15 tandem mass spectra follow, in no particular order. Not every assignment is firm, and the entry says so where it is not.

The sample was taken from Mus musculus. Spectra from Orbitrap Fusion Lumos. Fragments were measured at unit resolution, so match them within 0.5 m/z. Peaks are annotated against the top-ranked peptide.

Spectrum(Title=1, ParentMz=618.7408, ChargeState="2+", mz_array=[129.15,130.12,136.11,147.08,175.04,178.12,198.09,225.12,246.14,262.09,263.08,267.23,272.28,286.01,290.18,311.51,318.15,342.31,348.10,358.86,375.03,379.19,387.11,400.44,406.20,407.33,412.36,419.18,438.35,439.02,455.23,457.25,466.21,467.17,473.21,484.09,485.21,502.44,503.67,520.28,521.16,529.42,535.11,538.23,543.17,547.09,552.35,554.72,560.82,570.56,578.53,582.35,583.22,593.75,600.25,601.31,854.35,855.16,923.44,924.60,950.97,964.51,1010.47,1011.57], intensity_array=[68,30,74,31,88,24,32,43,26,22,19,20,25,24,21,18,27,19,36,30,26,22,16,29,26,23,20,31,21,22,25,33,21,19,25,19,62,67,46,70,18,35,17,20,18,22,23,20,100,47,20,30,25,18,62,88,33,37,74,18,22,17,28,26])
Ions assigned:
175.04	y1
198.09	b2-H2O
286.01	b3-NH3
290.18	y2
419.18	y3
554.72	y10++
923.44	y9-H3PO4
924.60	y9-H3PO4 M+1
964.51	b10-H3PO4
1010.47	y10-H3PO4
Proposed peptide: KSSSSS(ph)SSEDR (very weak, 25%) or KSSSSSSS(ph)EDR (very weak, 25%) or KSS(ph)SSSSSEDR (very weak, 15%) or KSSSS(ph)SSSEDR (very weak, 15%)
Positional isomers that this scan does not fully resolve.

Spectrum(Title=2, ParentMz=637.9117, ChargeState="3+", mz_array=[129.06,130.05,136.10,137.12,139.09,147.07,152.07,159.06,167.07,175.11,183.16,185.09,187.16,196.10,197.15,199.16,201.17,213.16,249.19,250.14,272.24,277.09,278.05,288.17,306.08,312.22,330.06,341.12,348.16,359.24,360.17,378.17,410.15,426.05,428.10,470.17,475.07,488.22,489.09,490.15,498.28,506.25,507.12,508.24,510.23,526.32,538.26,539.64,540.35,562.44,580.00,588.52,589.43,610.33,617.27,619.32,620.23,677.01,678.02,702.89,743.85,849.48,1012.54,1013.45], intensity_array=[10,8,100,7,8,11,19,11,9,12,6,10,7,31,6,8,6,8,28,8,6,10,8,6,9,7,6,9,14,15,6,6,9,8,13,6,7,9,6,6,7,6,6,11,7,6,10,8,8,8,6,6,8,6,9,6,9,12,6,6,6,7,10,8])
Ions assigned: none made
Proposed peptide: unidentified

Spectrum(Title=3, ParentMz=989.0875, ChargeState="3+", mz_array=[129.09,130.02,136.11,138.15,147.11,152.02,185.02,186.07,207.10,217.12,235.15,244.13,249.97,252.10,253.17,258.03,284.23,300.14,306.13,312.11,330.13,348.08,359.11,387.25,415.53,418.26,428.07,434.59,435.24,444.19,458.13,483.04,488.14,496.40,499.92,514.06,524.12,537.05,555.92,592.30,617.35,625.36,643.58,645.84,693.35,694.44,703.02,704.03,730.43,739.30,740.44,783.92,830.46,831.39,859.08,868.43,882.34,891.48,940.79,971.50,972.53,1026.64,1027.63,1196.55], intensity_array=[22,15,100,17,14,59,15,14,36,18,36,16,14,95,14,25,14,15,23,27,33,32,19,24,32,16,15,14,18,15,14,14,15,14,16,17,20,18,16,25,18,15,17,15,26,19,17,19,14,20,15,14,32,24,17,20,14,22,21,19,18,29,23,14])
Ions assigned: none made
Proposed peptide: no peptide assigned

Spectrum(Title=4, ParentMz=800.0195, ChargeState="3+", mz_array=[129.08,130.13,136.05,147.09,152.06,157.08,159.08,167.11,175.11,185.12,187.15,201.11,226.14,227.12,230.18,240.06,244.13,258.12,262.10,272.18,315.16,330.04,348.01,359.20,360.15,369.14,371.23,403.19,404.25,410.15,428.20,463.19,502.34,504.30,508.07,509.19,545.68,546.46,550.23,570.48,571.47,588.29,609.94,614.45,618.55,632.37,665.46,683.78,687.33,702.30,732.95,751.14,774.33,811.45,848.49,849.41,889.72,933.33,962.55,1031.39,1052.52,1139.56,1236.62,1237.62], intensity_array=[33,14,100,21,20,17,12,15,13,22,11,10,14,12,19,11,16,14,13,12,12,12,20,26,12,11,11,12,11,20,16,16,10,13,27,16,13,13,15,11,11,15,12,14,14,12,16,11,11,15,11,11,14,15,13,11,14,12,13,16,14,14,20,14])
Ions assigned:
129.08	y1-H2O
136.05	imm Y
147.09	y1
230.18	a2
240.06	b2-H2O
244.13	y2-H2O or y4++
258.12	b2
262.10	y2
359.20	y3
570.48	y10++
588.29	y5
687.33	y6
774.33	y7
848.49	y16++
1031.39	b9-H2O
1052.52	y9
1139.56	y10
1236.62	y11
1237.62	y11 M+1
Proposed peptide: KES(ph)T(ph)PSTASLPSYDSVTKPDK (very weak, 20%) or KEST(ph)PS(ph)TASLPSYDSVTKPDK (very weak, 20%) or KEST(ph)PSTAS(ph)LPSYDSVTKPDK (very weak, 15%) or KEST(ph)PST(ph)ASLPSYDSVTKPDK (very weak, 15%)
Positional isomers that this scan does not fully resolve.

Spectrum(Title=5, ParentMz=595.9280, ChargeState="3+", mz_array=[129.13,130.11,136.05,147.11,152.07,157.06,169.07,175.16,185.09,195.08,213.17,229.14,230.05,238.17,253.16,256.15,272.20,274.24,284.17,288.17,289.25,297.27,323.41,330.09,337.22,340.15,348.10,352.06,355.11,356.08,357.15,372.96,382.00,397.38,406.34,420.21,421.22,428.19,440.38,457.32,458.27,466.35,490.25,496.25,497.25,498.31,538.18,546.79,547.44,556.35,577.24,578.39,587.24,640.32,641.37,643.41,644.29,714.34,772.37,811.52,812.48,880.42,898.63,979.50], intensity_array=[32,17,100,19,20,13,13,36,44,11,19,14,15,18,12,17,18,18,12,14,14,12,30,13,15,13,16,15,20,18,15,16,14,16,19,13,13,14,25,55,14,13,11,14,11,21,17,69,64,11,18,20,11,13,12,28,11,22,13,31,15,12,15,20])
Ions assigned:
129.13	a1
136.05	b2++
175.16	y1
229.14	y4++
253.16	b2-H2O
340.15	b3-H3PO4
406.34	y8++
420.21	b3-H2O
457.32	y4
458.27	y4 M+1
556.35	y5
643.41	y6
644.29	y6 M+1
811.52	y8
812.48	y8 M+1
898.63	y9
Proposed peptide: RNS(ph)SS(ph)PVSPASVPGQR (very weak, 35%) or RNSSS(ph)PVS(ph)PASVPGQR (very weak, 25%) or RNSS(ph)S(ph)PVSPASVPGQR (very weak, 15%) or RNS(ph)SSPVS(ph)PASVPGQR (very weak, 10%)
Positional isomers that this scan does not fully resolve.
From protein: Probable E3 ubiquitin-protein ligase IRF2BPL (Irf2bpl, Q8K3X4)

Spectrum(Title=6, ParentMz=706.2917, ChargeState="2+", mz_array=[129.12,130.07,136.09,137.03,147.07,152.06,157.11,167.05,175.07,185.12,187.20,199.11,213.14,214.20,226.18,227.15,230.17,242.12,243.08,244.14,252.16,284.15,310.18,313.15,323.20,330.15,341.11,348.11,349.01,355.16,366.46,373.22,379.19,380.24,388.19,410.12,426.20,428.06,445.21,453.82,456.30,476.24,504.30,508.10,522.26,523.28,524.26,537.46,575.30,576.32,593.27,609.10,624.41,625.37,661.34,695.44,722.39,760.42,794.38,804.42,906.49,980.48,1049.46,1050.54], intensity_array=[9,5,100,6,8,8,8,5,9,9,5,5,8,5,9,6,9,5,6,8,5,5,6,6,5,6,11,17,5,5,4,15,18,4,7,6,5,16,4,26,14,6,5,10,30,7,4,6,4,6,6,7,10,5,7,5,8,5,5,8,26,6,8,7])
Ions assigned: none made
Proposed peptide: unidentified

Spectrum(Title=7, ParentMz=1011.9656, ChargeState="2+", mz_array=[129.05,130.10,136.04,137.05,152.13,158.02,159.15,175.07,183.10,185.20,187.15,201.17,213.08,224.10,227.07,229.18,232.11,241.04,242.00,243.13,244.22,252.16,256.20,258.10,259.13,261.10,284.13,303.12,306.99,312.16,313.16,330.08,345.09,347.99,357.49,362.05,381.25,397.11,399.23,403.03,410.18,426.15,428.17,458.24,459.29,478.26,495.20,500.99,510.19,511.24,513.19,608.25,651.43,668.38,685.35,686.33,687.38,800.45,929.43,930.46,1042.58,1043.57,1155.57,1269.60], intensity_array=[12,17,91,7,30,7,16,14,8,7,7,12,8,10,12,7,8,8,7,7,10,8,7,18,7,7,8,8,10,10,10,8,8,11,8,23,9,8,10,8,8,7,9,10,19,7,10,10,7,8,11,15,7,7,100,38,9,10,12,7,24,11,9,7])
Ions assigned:
158.02	y1-NH3
175.07	y1
258.10	b2
303.12	y2
345.09	b3
459.29	y4
608.25	b5-NH3
668.38	y6-NH3
685.35	y6
686.33	y6 M+1
800.45	y7
929.43	y8
930.46	y8 M+1
1042.58	y9
1043.57	y9 M+1
1155.57	y10
1269.60	y11
Proposed peptide: WASS(ph)LENLLEDPEGVQR (strong, 85%) or WAS(ph)SLENLLEDPEGVQR (very weak, 10%)
Positional isomers that this scan does not fully resolve.
Elemental formula: C84H132N23O33P; Calculated monoisotopic mass: 2021.9096 Da; From protein: Regulator of G-protein signaling 10 (Rgs10, Q9CQE5); Stretches of unproven order: W1-A2, S4-E6, P12-E13, G14-V15

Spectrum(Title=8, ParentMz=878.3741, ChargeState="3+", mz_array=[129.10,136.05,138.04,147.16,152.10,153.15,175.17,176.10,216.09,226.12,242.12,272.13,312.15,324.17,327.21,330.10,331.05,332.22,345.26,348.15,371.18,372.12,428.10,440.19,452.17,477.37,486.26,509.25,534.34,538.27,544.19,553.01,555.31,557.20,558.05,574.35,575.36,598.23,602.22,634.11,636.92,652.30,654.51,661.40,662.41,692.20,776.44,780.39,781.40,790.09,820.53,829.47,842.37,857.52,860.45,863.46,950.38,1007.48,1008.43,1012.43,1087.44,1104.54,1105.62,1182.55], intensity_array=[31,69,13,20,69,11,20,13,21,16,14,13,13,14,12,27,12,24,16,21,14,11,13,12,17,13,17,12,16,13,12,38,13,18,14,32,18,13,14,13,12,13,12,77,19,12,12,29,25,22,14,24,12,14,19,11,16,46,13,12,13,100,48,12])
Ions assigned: none made
Proposed peptide: none found

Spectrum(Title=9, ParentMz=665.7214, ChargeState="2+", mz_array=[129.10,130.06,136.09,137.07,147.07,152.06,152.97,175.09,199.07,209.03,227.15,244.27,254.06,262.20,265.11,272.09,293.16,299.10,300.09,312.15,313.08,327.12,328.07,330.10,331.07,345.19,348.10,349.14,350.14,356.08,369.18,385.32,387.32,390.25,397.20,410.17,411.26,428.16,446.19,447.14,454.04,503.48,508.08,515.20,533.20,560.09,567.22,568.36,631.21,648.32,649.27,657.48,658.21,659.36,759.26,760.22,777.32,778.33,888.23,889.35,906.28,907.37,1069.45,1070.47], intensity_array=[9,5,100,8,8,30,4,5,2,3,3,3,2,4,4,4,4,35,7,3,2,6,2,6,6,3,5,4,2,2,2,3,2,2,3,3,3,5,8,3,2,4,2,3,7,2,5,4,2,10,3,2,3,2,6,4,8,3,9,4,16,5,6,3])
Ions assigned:
129.10	y1-H2O
147.07	y1
262.20	y2
299.10	a2
327.12	b2
428.16	a3
446.19	y4-H2O
533.20	y5-H3PO4
567.22	b4-H2O
631.21	y5
648.32	y6-H3PO4
649.27	y6-H3PO4 M+1
777.32	y7-H3PO4
778.33	y7-H3PO4 M+1
906.28	y8-H3PO4
907.37	y8-H3PO4 M+1
Proposed peptide: YYEEDS(ph)DSDK (strong, 85%) or YYEEDSDS(ph)DK (very weak, 10%)
Positional isomers that this scan does not fully resolve.
Elemental formula: C52H72N11O28P; Calculated monoisotopic mass: 1329.4286 Da; From protein: E3 ubiquitin-protein ligase Praja-1 (Pja1, O55176); Stretches of unproven order: E3-D5, S6-S8

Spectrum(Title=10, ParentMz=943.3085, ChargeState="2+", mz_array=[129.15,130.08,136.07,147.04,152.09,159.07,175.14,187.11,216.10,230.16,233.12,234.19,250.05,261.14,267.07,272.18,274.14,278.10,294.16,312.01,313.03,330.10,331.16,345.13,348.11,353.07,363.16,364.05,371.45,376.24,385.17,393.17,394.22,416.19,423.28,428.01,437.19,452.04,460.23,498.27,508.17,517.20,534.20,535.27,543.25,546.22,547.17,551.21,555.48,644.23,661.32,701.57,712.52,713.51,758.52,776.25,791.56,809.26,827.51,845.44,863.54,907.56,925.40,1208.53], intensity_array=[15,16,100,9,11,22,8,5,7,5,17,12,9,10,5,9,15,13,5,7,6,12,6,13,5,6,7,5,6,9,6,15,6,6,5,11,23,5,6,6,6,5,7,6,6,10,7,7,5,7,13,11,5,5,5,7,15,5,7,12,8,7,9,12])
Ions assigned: none made
Proposed peptide: unknown

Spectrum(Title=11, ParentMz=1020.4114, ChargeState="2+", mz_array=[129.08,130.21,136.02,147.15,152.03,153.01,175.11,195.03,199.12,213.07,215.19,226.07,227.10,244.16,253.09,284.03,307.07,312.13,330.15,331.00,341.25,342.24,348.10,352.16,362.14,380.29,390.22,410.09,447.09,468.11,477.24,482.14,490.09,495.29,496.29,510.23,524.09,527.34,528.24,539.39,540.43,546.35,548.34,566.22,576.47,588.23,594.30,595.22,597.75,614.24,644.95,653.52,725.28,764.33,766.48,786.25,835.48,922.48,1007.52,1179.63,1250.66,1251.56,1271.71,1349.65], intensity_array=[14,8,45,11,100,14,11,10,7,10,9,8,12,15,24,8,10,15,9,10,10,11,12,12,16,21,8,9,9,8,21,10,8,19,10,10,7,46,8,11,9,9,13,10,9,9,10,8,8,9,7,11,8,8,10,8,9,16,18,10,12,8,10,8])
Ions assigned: none made
Proposed peptide: unidentified

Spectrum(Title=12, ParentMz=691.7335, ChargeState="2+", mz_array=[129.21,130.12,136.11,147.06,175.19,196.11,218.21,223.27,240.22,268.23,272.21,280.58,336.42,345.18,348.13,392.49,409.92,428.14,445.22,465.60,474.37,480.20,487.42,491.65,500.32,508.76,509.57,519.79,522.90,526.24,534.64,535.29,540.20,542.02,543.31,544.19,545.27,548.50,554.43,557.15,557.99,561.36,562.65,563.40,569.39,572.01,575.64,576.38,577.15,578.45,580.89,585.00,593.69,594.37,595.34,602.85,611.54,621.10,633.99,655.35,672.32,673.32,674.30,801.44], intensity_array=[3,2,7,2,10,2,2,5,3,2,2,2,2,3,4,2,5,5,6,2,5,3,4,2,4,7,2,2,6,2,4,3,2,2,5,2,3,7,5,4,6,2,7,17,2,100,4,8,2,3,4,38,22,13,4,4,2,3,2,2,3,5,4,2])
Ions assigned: none made
Proposed peptide: unknown

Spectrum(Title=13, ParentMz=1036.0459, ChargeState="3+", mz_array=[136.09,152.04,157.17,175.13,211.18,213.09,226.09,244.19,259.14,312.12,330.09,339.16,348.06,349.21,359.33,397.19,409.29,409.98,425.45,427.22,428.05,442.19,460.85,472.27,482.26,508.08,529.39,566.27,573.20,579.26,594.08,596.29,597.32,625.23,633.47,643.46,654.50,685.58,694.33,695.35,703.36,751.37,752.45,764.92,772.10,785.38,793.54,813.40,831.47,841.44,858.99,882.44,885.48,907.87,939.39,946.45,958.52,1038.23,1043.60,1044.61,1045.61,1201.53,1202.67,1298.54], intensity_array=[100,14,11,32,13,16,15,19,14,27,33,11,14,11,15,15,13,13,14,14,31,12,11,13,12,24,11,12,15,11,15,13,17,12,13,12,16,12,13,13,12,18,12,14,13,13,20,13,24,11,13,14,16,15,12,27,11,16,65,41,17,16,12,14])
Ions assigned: none made
Proposed peptide: unidentified

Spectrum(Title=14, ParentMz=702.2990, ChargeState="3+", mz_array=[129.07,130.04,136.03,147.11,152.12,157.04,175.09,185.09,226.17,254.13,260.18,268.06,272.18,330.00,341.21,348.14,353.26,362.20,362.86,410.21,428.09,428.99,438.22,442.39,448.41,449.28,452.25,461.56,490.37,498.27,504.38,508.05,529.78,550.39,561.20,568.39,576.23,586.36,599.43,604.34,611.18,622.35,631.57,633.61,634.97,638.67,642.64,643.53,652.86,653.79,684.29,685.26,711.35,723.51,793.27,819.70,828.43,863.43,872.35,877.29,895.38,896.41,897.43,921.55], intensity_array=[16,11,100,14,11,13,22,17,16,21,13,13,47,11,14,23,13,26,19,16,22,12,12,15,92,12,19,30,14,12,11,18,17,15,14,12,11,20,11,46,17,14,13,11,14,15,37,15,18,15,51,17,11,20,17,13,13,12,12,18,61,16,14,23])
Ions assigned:
157.04	a2 or y1-H2O
175.09	y1
185.09	b2
254.13	b3-H3PO4 or y2-H2O
272.18	y2
341.21	b4-H3PO4
461.56	y8++
529.78	y9++
642.64	y11++
723.51	y6
828.43	y15-H3PO4++
921.55	y8
Proposed peptide: SPS(ph)SESS(ph)PQHPTPPTRPR (weak, 60%) or S(ph)PSSESS(ph)PQHPTPPTRPR (very weak, 20%) or SPS(ph)SES(ph)SPQHPTPPTRPR (very weak, 10%)
Positional isomers that this scan does not fully resolve.
From protein: Dual specificity mitogen-activated protein kinase kinase 7 (Map2k7, Q8CE90)

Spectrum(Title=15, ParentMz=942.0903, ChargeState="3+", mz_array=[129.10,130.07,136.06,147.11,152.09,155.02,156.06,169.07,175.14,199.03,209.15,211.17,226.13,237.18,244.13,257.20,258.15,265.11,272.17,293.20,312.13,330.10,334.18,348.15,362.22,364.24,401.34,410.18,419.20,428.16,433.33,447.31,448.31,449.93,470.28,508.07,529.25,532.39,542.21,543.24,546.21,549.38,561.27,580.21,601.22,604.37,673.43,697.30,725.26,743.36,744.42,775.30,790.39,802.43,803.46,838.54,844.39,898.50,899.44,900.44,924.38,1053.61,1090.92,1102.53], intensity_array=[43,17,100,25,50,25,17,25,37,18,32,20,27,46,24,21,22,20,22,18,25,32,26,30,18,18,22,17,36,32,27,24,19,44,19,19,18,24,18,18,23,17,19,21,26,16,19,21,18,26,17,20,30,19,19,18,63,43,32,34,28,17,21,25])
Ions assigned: none made
Proposed peptide: unknown